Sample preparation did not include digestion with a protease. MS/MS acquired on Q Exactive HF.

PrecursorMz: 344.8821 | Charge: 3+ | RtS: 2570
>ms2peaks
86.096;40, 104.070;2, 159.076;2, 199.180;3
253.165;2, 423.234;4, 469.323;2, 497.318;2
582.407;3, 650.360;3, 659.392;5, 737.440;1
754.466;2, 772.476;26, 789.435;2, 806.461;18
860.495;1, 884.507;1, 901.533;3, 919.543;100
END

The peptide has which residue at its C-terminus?
Phenylalanine (F).

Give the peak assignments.
y_3 at 423.234, y_6 at 650.360, y_7 at 806.461, y_8 at 919.543, b_5 at 497.318, y_7-NH3 at 789.435, y_8-H2O at 901.533, a_2 at 199.180, a_5 at 469.323, imm L/I at 86.096

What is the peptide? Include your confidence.
IIRGGLTRF, confident

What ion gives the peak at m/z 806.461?
m/z 806.461 represents y_7, namely the last 7 residues (RGGLTRF), charge 1+.